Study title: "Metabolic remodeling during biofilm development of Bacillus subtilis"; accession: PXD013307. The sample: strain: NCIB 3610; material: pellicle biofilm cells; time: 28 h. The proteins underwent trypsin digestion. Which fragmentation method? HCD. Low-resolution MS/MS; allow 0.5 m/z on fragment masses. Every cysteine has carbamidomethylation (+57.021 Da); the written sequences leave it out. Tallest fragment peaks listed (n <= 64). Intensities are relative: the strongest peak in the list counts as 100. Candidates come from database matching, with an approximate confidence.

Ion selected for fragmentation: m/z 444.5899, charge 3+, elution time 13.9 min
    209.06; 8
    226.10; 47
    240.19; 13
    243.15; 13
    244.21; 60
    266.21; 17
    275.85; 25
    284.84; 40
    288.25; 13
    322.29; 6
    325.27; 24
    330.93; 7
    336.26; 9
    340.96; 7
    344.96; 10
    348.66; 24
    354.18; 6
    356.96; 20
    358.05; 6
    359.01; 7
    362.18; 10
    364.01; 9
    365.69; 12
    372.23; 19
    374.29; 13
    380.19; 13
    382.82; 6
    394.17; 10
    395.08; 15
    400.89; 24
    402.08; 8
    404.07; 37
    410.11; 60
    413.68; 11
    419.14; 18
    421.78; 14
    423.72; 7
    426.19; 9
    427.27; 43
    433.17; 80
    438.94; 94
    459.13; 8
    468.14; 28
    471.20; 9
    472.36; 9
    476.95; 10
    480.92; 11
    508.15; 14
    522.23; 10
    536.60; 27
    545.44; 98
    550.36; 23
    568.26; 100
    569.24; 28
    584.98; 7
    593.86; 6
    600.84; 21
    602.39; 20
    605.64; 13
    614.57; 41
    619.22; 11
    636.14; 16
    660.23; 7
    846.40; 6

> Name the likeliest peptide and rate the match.
NQHQQKPVKPK
P(correct): 0.99

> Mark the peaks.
[(226.10, "y2-H2O or b2-NH3"), (243.15, "b2"), (244.21, "y2"), (284.84, "y5^2+"), (348.66, "y6^2+"), (354.18, "y3-H2O"), (362.18, "b3-H2O"), (372.23, "y3"), (380.19, "b3"), (382.82, "b6^2+"), (438.94, "parent-H2O^3+"), (471.20, "y4"), (476.95, "y8^2+"), (480.92, "b8^2+"), (508.15, "b4"), (545.44, "y9^2+"), (568.26, "y5"), (569.24, "y5 13C"), (636.14, "b5")]

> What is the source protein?
Translation initiation factor IF-2 (infB, P17889), residues 120 to 130.